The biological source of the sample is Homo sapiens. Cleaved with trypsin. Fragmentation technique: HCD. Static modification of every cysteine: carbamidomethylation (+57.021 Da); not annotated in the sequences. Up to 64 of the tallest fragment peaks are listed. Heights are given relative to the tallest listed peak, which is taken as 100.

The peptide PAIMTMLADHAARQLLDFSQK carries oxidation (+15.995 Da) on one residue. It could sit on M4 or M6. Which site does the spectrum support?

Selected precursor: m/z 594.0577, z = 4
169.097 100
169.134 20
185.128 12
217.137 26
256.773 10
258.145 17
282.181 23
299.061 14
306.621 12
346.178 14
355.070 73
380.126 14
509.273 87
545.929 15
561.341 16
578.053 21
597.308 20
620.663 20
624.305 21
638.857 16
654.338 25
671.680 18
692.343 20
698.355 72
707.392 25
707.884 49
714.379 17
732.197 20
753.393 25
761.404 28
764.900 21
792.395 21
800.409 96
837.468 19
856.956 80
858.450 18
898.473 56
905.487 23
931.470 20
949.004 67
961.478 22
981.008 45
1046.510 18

Supporting ion data: y16³⁺ at 620.663, y17³⁺ at 654.338 and y17²⁺ at 981.008. Fit: M6, not M4. The modification is placed on M6, which gives PAIMTM[Oxidation]LADHAARQLLDFSQK.

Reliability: 90%
Competing matches: PAIM[Oxidation]TMLADHAARQLLDFSQK (confidence 10%)
Annotation (top candidate): 169.097 = b2; 185.128 = internal AI; 258.145 = y2-NH3; 282.181 = b3; 346.178 = internal IMT; 509.273 = y4; 597.308 = b6-CH4SO; 620.663 = y16³⁺; 624.305 = y5; 638.857 = y11²⁺; 654.338 = y17³⁺; 698.355 = b13²⁺; 707.392 = y12²⁺; 764.900 = y13²⁺; 800.409 = y14²⁺; 856.956 = y15²⁺; 949.004 = y17-CH4SO²⁺; 981.008 = y17²⁺; 1046.510 = y18²⁺